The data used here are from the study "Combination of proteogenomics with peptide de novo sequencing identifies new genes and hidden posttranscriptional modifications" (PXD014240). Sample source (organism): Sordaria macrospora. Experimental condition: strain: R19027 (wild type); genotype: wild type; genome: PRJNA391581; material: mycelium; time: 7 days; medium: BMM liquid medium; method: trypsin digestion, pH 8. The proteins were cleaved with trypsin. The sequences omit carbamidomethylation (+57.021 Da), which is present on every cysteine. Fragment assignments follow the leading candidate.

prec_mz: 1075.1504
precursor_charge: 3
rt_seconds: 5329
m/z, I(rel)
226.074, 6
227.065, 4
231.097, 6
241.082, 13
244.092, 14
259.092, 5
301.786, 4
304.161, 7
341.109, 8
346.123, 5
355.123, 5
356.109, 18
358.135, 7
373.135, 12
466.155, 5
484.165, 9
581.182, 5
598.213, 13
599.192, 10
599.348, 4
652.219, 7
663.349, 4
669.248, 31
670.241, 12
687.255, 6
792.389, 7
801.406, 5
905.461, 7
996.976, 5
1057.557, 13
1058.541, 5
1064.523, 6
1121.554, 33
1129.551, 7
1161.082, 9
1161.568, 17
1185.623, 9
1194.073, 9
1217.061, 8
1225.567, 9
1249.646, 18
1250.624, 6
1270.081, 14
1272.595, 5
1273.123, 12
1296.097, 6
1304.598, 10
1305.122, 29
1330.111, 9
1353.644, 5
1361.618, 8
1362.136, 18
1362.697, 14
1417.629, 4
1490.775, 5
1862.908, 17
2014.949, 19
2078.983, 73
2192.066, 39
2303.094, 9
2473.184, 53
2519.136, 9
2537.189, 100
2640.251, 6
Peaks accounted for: y(2) at 304.161 | y(5) at 663.349 | y(6) at 792.389 | y(7) at 905.461 | y(9) at 1121.554 | y(10) at 1249.646 | y(12) at 1490.775 | y(15) at 1862.908 | y(17) at 2078.983 | y(18) at 2192.066 | y(19)^2 at 1161.082 | y(20)^2 at 1225.567 | y(21) at 2537.189 | y(22)^2 at 1304.598 | y(23)^2 at 1361.618 | b(2) at 259.092 | b(6) at 687.255 | y(5)-64 at 599.348 | y(13)-17^2 at 801.406 | y(19)-18 at 2303.094 | y(20)-17^2 at 1217.061 | y(21)-64 at 2473.184 | y(21)-18 at 2519.136 | y(22)-17^2 at 1296.097 | b(2)-18 at 241.082 | b(3)-18 at 356.109 | b(4)-18 at 484.165 | b(5)-18 at 598.213 | b(5)-17 at 599.192 | b(6)-18 at 669.248 | b(6)-17 at 670.241 | a(2) at 231.097 | a(3) at 346.123 | int DQ at 244.092 | int EDQ-18 at 355.123 | int DQN at 358.135 | int EDQ at 373.135
Peptide: EEDQNASEELSEEDQQLKSELEM(+15.99)LVER
Probability correct: 99%
Modifications: oxidation on M23
Formula: C130H211N35O58S
Precursor mass error: -2.0 ppm
Bond coverage: 16 of 26
From protein: 26S proteasome regulatory subunit RPN1 (SMACR_04798, A0A8S9A7L0)
Location: 39-65
Organism: Sordaria macrospora
Residues whose order the peaks leave open: D3-Q4, S11-E12, E13-Q15, Q16-L17, S19-E20, M23-V25, E26-R27